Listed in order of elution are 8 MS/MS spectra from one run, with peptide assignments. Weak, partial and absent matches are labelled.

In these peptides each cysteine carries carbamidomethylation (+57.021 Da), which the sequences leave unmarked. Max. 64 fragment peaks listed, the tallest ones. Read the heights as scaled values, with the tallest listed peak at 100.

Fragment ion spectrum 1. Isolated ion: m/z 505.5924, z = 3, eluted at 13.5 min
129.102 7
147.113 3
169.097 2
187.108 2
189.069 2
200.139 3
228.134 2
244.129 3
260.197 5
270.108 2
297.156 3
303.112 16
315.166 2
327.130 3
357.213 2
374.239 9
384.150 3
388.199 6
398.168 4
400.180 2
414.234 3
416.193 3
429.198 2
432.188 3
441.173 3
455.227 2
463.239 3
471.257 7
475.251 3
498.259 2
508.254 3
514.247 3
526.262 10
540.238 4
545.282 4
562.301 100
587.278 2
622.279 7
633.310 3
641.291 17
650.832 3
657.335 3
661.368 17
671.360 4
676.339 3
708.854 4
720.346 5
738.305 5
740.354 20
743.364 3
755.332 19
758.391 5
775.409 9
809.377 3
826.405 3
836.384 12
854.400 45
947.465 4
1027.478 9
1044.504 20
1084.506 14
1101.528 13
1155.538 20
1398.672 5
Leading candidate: VDKAGPGDNVGMNIK - 99%
Error: -0.3 ppm
Identified fragments: [(147.113, "y1"), (260.197, "y2"), (374.239, "y3"), (562.301, "y5"), (661.368, "y6"), (775.409, "y7"), (947.465, "y9"), (1044.504, "y10"), (1101.528, "y11"), (650.832, "y13++"), (414.234, "b4"), (471.257, "b5"), (740.354, "b8"), (854.400, "b9"), (129.102, "y1-H2O"), (357.213, "y3-NH3"), (545.282, "y5-NH3"), (758.391, "y7-NH3"), (1027.478, "y10-NH3"), (514.247, "y10-NH3++"), (1084.506, "y11-NH3"), (1155.538, "y12-NH3"), (1398.672, "y14-NH3"), (836.384, "b9-H2O"), (187.108, "a2"), (826.405, "a9"), (189.069, "internal GM"), (200.139, "internal KA"), (228.134, "internal NI"), (244.129, "internal DK"), (270.108, "internal PGD"), (303.112, "internal GMN"), (315.166, "internal DKA"), (327.130, "internal GPGD"), (384.150, "internal PGDN"), (416.193, "internal GMNI"), (540.238, "internal PGDNVG")]

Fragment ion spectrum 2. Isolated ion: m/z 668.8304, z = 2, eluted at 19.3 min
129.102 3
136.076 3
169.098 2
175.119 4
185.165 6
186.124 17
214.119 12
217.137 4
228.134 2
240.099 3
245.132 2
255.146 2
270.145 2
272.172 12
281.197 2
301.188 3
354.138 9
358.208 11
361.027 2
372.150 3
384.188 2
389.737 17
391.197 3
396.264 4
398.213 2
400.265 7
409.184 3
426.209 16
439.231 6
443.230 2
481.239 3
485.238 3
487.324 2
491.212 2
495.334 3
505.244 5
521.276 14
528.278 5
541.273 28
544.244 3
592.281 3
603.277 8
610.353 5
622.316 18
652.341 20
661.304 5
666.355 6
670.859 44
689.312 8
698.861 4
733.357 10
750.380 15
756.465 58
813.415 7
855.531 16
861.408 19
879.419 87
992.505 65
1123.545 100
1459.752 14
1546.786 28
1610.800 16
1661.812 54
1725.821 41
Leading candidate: NVMIEQTYGGPK - 99%
Error: -2.3 ppm
Identified fragments: [(301.188, "y3"), (358.208, "y4"), (521.276, "y5"), (622.316, "y6"), (750.380, "y7"), (879.419, "y8"), (992.505, "y9"), (1123.545, "y10"), (214.119, "b2"), (129.102, "y1-H2O"), (733.357, "y7-NH3"), (861.408, "y8-H2O"), (186.124, "a2"), (217.137, "internal MI-CO"), (245.132, "internal MI"), (136.076, "imm Y")]

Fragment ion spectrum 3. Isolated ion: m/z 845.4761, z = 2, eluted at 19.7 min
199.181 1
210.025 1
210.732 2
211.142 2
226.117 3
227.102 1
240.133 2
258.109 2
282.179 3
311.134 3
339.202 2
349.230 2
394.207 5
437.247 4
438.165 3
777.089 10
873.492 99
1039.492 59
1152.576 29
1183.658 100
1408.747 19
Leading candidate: LPAPGAPAAAPPPAPAPAR - 60%
Identified fragments: [(873.492, "y9"), (437.247, "y9++"), (1183.658, "y13"), (1408.747, "y16"), (211.142, "b2"), (282.179, "b3"), (226.117, "internal APG"), (240.133, "internal APA"), (394.207, "internal PAPGA")]

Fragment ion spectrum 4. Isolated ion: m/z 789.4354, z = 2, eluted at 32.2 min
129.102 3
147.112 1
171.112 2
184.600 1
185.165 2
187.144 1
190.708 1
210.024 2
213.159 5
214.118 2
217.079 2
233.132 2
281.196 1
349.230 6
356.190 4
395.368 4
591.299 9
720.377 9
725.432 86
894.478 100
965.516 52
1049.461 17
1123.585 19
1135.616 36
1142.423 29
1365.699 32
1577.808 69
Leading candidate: VLTEGLAPSVAHLDR - 90%
Error: -0.7 ppm
Identified fragments: [(894.478, "y8"), (965.516, "y9"), (1135.616, "y11"), (1365.699, "y13"), (213.159, "b2"), (185.165, "a2"), (171.112, "internal GL")]

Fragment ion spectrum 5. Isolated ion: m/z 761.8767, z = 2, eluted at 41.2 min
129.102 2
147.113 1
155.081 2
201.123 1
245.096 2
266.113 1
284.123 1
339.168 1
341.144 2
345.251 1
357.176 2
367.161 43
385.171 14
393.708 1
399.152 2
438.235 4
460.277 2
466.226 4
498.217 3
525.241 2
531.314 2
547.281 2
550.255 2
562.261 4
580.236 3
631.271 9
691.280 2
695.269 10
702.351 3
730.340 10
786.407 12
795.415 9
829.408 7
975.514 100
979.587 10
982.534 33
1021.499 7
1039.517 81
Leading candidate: [Gln->pyro-Glu]-QTATVPM[Oxidation]TYADVVK - 99%
Error: +0.2 ppm
Identified fragments: [(147.113, "y1"), (345.251, "y3"), (460.277, "y4"), (531.314, "y5"), (795.415, "y7"), (1039.517, "y9"), (284.123, "b3"), (385.171, "b4"), (129.102, "y1-H2O"), (975.514, "y9-CH4SO"), (1021.499, "y9-H2O"), (266.113, "b3-H2O"), (367.161, "b4-H2O"), (466.226, "b5-H2O"), (357.176, "a4"), (201.123, "internal TV"), (245.096, "internal PM[Oxidation]"), (695.269, "internal PM[Oxidation]TYAD")]

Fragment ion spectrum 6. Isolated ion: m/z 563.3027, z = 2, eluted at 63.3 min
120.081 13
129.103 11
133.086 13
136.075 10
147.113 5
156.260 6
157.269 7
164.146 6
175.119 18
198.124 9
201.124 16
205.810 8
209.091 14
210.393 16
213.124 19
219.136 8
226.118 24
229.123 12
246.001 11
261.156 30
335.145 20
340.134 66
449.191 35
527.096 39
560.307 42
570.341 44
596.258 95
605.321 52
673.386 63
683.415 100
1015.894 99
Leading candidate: [Gln->pyro-Glu]-QPMLLEAVNK - 99%
Error: +0.8 ppm
Identified fragments: [(147.113, "y1"), (261.156, "y2"), (560.307, "y5"), (673.386, "y6"), (209.091, "b2"), (340.134, "b3"), (129.103, "y1-H2O")]

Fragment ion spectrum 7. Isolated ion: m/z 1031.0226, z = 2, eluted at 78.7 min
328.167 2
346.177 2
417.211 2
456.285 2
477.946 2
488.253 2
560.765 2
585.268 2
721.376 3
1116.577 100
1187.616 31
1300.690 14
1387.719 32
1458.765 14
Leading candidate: DAPFTAASLAPAVEGGVGGFAR - 60%
Identified fragments: [(1116.577, "y12"), (1187.616, "y13"), (1300.690, "y14"), (1387.719, "y15"), (1458.765, "y16"), (721.376, "y16-NH3++"), (585.268, "b6-H2O"), (328.167, "internal PFT-H2O"), (346.177, "internal PFT"), (417.211, "internal APFT")]

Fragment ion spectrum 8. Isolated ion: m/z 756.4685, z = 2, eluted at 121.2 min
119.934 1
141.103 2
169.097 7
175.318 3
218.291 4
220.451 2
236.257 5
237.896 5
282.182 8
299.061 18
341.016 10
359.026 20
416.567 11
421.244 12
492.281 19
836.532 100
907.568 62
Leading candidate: [Gln->pyro-Glu]-QVLPALAPLLLPGAR - 90%
Error: -0.7 ppm
Identified fragments: [(836.532, "y8"), (907.568, "y9"), (421.244, "b4"), (492.281, "b5"), (141.103, "internal PA-CO"), (169.097, "internal PA"), (282.182, "internal LPA")]

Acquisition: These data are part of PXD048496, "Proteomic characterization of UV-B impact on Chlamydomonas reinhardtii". Taxon: Chlamydomonas reinhardtii. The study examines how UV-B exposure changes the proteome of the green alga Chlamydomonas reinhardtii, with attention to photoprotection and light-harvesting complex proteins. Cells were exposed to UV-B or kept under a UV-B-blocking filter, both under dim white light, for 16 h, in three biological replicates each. The sample: material: cells, membrane-enriched pellet; treatment: UV-B; time: 16 h; medium: High Salt Medium. The sample was digested using trypsin. Measured on Q Exactive HF.